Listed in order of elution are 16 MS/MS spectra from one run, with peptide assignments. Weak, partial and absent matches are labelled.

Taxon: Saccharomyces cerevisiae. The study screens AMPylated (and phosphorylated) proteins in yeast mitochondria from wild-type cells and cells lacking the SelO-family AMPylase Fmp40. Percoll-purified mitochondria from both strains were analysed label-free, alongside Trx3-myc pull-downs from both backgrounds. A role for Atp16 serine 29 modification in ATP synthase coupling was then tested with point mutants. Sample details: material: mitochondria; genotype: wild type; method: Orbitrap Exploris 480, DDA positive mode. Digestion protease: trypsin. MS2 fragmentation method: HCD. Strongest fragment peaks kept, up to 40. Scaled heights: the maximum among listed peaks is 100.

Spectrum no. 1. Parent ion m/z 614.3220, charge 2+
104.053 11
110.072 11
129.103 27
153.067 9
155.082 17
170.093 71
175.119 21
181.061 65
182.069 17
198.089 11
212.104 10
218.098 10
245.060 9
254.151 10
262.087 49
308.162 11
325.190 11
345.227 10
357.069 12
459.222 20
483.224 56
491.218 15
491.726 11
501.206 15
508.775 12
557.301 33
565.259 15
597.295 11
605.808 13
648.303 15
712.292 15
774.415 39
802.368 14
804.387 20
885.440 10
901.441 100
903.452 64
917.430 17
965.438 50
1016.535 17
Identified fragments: 175.119 is y1 +R, 345.227 is y3 +VA, 774.415 is y7, 903.452 is y8 +E, 1016.535 is y9 +L, 508.775 is y9^2, 557.301 is y10^2 +P, 212.104 is b2 +NP, 325.190 is b3 +L, 885.440 is y8-18, 308.162 is b3-17, 605.808 is p-17^2
Best match: NPLEGEKDVAR, near certain, 99%
PTMs: none
Elemental formula: C51H86N16O19

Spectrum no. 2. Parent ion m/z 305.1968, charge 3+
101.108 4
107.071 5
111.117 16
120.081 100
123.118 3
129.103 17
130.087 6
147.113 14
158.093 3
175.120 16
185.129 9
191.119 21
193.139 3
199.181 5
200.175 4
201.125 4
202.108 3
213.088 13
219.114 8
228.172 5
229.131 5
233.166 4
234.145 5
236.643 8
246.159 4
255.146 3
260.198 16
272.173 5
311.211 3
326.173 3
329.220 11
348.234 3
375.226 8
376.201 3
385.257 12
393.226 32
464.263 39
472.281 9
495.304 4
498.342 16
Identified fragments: 147.113 is y1 +K, 260.198 is y2 +L, 375.226 is y3 +D, 472.281 is y4 +P, 236.643 is y4^2, 228.172 is b2 +KV, 329.220 is b3 +T, 129.103 is y1-18, 130.087 is y1-17, 311.211 is b3-18, 101.108 is a1, 200.175 is a2
Best match: KVTLPDLK, near certain, 99%
PTMs: none
Elemental formula: C42H76N10O12

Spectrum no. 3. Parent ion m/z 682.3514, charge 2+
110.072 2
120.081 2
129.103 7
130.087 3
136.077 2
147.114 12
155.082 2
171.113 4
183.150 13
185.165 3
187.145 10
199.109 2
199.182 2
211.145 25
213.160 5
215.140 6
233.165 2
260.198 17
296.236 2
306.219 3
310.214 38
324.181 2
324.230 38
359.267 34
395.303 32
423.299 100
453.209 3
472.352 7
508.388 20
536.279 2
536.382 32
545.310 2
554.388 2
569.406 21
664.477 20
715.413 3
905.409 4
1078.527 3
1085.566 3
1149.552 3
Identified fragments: 545.310 is y4, 715.413 is y6 +GL, 1078.527 is y9 +TDM[+15.9949], 1149.552 is y10 +A, 215.140 is b2 +TL, 1085.566 is y10-64, 187.145 is a2
Best match: TLATDM[+15.9949]GLLQER, toss-up, 55% / none of these, toss-up, 45%

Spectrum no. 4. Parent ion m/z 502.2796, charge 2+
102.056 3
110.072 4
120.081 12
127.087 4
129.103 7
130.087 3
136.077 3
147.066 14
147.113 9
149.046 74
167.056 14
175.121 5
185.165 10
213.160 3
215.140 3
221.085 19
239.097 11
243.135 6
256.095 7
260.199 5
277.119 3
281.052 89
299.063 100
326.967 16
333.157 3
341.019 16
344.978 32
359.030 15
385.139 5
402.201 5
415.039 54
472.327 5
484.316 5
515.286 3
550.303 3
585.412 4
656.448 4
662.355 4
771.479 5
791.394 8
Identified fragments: 147.113 is y1 +K, 402.201 is y4 +SAN[-17.0265], 515.286 is y5 +L, 662.355 is y6 +F, 791.394 is y7 +E, 213.160 is b2 +VI, 129.103 is y1-18, 130.087 is y1-17, 185.165 is a2, 102.056 is imm(E), 120.081 is imm(F)
Best match: VIEFLSAN[-17.0265]K, toss-up, 40% / none of these, toss-up, 60%

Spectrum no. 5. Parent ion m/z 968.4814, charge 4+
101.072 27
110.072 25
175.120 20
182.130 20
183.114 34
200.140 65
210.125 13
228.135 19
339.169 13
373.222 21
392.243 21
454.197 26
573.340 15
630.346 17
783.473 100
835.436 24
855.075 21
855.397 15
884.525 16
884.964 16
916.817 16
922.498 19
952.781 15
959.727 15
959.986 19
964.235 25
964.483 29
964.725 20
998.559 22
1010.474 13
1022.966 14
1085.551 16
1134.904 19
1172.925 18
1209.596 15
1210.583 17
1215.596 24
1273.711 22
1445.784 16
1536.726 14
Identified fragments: 175.120 is y1 +R, 373.222 is y3 +PT, 573.340 is y5 +SL, 783.473 is y7 +PL, 392.243 is y7^2, 884.525 is y8 +T, 998.559 is y9 +N, 1273.711 is y11 +FQ, 1445.784 is y13 +TA, 835.436 is y15^2 +HS, 922.498 is y24^3, 228.135 is b2 +QV, 210.125 is b2-18, 339.169 is b3-17, 454.197 is b4-17, 101.072 is a1, 200.140 is a2, 964.235 is p-17^4, 110.072 is imm(H), 964.483 is p-17^4 13C, 964.725 is p-17^4 13C2
Best match: QVQDFEEN[+0.9840]DHPNRVLEHLHSTAFQNTPLSLPTR, long shot, 30% / QVQDFEENDHPN[+0.9840]RVLEHLHSTAFQNTPLSLPTR, long shot, 30% / QVQDFEENDHPNRVLEHLHSTAFQNTPLSLPTR with an M+1 precursor, long shot, 25% / none of these, long shot, 15%

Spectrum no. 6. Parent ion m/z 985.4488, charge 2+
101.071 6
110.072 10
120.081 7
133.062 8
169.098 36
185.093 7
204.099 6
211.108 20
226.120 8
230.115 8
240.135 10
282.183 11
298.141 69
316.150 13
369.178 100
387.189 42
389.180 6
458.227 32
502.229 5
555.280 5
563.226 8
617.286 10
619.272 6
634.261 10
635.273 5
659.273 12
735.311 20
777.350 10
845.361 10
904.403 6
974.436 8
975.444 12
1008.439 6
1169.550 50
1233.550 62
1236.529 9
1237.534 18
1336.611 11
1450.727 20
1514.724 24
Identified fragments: 133.062 is y1 +N, 204.099 is y2 +A, 563.226 is b4, 634.261 is b5 +A, 735.311 is b6 +T, 974.436 is b9 +PAA, 1236.529 is b11 +FD, 617.286 is y6-18, 101.071 is imm(Q), 110.072 is imm(H), 120.081 is imm(F)
Best match: DFYHATPAAFDVQTTTAN, very likely, 90%
PTMs: none
Elemental formula: C88H124N22O30

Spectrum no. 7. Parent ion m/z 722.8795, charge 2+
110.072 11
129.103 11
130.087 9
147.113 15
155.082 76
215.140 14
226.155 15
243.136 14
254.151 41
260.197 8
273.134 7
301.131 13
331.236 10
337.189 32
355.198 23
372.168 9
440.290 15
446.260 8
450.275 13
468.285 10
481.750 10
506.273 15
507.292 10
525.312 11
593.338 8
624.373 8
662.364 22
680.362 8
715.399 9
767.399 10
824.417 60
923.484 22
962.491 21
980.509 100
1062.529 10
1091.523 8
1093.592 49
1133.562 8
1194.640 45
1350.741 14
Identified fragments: 715.399 is y6, 1062.529 is y9 +TDM, 1133.562 is y10 +A
Best match: PTLATDMGLLQER, toss-up, 60% / none of these, toss-up, 40%

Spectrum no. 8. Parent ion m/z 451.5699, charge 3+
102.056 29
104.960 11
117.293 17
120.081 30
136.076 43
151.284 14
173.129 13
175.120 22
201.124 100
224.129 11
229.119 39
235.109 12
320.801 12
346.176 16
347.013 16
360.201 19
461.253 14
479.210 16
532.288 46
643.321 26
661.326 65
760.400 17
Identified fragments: 175.120 is y1 +R, 360.201 is y3 +NA, 461.253 is y4 +T, 532.288 is y5 +A, 661.326 is y6 +E, 760.400 is y7 +V, 229.119 is b2 +DL, 643.321 is y6-18, 201.124 is a2, 102.056 is imm(E), 136.076 is imm(Y)
Best match: DLYSLVEATNAR with an M+1 precursor, near certain, 99%
PTMs: none
Elemental formula: C58H94N16O21

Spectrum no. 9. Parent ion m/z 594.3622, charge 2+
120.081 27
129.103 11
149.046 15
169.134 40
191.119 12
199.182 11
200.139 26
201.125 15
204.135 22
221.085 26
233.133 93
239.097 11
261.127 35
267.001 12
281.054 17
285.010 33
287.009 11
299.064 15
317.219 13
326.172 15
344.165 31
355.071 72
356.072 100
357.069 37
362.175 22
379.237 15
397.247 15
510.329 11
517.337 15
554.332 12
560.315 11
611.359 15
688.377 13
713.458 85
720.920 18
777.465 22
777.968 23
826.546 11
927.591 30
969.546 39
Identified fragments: 204.135 is y2 +GK, 317.219 is y3 +L, 517.337 is y5 +SI, 713.458 is y7 +PV, 826.546 is y8 +I, 927.591 is y9 +T, 261.127 is b2 +M[+15.9949]I, 362.175 is b3 +T, 129.103 is y1-18, 344.165 is b3-18, 233.133 is a2, 397.247 is internal IPVS, 510.329 is internal PVSIL
Best match: M[+15.9949]ITIPVSILGK, near certain, 99%
PTMs: oxidation on M1
Elemental formula: C54H98N12O15S

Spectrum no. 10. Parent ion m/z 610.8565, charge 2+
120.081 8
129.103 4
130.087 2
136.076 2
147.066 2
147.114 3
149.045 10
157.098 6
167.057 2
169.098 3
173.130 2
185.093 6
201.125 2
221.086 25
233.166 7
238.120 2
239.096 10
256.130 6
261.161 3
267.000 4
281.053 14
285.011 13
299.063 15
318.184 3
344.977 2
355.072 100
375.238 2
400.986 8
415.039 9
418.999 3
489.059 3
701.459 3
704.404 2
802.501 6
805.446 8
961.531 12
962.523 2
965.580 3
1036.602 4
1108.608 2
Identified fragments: 147.114 is y1 +K, 701.459 is y7, 802.501 is y8 +T, 965.580 is y9 +Y, 1036.602 is y10 +A, 185.093 is b2 +SP, 256.130 is b3 +A, 129.103 is y1-18, 130.087 is y1-17, 238.120 is b3-18, 157.098 is a2, 136.076 is imm(Y)
Best match: SPAYTAAVSLLK, likely, 75% / none of these, long shot, 25%

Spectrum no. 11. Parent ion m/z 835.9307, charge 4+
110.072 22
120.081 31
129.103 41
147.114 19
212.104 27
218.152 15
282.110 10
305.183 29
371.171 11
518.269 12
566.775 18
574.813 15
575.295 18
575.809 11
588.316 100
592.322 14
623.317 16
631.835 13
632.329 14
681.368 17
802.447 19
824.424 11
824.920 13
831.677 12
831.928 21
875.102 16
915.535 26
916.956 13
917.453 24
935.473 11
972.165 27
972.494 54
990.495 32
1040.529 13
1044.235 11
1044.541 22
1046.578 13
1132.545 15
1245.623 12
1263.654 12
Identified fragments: 147.114 is y1 +K, 218.152 is y2 +A, 305.183 is y3 +S, 588.316 is y5 +PW, 802.447 is y7 +TI, 915.535 is y8 +L, 1046.578 is y9 +M, 592.322 is y10^2 +H, 824.424 is y14^2, 916.956 is y16^2 +GQ, 990.495 is y17^2 +F, 972.165 is y25^3, 212.104 is b2 +NP, 575.295 is b10^2, 631.835 is b11^2 +L, 681.368 is b12^2 +V, 129.103 is y1-18, 282.110 is b3-17, 1132.545 is b10-17, 566.775 is b10-17^2, 1245.623 is b11-17, 623.317 is b11-17^2, 831.677 is p-17^4, 371.171 is internal PWS, 110.072 is imm(H), 120.081 is imm(F), 824.920 is y14^2 13C, 831.928 is p-17^4 13C, 917.453 is y16^2 13C, 972.494 is y25^3 13C
Best match: NPSKPRPNEELVFGQTFTDHMLTIPWSAK, near certain, 99%
PTMs: none
Elemental formula: C151H230N40O44S

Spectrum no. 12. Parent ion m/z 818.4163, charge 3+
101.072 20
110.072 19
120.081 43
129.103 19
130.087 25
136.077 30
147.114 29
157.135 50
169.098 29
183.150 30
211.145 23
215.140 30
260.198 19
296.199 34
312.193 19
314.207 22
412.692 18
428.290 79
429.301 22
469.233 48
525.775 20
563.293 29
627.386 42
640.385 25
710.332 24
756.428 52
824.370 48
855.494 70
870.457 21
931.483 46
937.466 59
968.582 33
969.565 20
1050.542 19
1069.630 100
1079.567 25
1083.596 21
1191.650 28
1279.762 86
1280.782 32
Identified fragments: 147.114 is y1 +K, 260.198 is y2 +I, 428.290 is y4 +PA, 931.483 is y8, 563.293 is b5, 710.332 is b6 +M[+15.9949], 824.370 is b7 +N, 412.692 is b7^2, 937.466 is b8 +L, 469.233 is b8^2, 1050.542 is b9 +L, 525.775 is b9^2, 129.103 is y1-18, 130.087 is y1-17, 314.207 is y3-17, 101.072 is imm(Q), 136.077 is imm(Y)
Best match: RGSYVM[+15.9949]NLLSDAAQSETWPAIK, very likely, 90%
PTMs: oxidation on M6
Elemental formula: C107H169N29O35S

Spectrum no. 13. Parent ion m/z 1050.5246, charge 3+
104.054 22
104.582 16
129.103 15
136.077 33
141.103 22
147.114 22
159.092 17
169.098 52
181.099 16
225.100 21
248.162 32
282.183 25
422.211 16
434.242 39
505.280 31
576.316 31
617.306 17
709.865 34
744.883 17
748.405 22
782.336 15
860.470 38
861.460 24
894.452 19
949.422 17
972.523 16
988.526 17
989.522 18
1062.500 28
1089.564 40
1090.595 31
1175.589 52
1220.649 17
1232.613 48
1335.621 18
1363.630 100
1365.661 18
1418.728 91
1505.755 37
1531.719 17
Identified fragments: 147.114 is y1 +K, 248.162 is y2 +T, 434.242 is y3 +W, 505.280 is y4 +A, 576.316 is y5 +A, 860.470 is y8 +GNL, 988.526 is y9 +Q, 1089.564 is y10 +T, 1418.728 is y13 +PTM, 709.865 is y13^2, 1505.755 is y14 +S, 949.422 is b8, 1062.500 is b9 +I, 1175.589 is b10 +I, 1232.613 is b11 +G, 1363.630 is b12 +M, 1531.719 is b14 +PA, 129.103 is y1-18, 141.103 is internal PA-28, 169.098 is internal PA, 282.183 is internal PAL, 104.054 is imm(M), 136.077 is imm(Y), 159.092 is imm(W), 989.522 is y9 13C
Best match: YASYPEHTIIGMPALSPTMTQGNLAAWTK, near certain, 99%
PTMs: none
Elemental formula: C142H217N35O42S2

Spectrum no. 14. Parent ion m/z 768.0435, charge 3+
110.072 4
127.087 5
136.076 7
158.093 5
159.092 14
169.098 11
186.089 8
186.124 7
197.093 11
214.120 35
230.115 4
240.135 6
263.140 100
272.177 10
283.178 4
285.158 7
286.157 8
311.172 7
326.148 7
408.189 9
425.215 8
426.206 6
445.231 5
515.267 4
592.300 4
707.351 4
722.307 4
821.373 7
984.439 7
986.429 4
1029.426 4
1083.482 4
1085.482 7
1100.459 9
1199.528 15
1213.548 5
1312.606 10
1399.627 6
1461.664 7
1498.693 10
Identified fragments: 263.140 is y2 +PF, 1461.664 is y12, 214.120 is b2 +VN, 285.158 is b3 +A, 197.093 is b2-17, 425.215 is b5-18, 426.206 is b5-17, 186.124 is a2, 158.093 is internal NA-28, 186.089 is internal NA, 230.115 is internal AGT, 286.157 is internal VW, 445.231 is internal HHAV, 515.267 is internal WINT, 110.072 is imm(H), 136.076 is imm(Y), 159.092 is imm(W)
Best match: VNAGTVWINTYNDFHHAVPF, very likely, 90%
PTMs: none
Elemental formula: C108H148N28O29

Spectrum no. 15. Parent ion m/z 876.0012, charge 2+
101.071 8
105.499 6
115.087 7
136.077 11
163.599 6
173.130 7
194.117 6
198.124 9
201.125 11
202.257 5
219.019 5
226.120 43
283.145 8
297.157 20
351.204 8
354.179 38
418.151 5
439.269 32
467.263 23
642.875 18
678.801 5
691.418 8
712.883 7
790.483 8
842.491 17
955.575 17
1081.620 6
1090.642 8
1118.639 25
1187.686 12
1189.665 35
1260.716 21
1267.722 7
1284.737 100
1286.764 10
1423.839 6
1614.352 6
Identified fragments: 351.204 is y3 +FGK, 1090.642 is y11, 1187.686 is y12 +P, 1284.737 is y13 +P, 642.875 is y13^2, 226.120 is b2 +PQ, 297.157 is b3 +A, 354.179 is b4 +G, 467.263 is b5 +I, 1267.722 is y13-17, 198.124 is a2, 439.269 is a5, 101.071 is imm(Q)
Best match: PQAGIPPGVINIVSGFGK, very likely, 90%
PTMs: none
Elemental formula: C81H131N21O22

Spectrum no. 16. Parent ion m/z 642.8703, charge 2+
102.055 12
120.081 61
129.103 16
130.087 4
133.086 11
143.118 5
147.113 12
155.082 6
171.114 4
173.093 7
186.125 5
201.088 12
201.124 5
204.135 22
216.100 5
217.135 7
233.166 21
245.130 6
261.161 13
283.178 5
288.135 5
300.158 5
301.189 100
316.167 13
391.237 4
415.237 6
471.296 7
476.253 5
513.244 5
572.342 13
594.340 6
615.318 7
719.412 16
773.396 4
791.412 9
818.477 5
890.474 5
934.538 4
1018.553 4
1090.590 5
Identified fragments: 147.113 is y1 +K, 204.135 is y2 +G, 594.340 is y12^2, 934.538 is b10, 129.103 is y1-18, 130.087 is y1-17, 186.125 is y2-18, 120.081 is imm(F)
Best match: PPGVINIVSGFGK, likely, 75% / none of these, long shot, 25%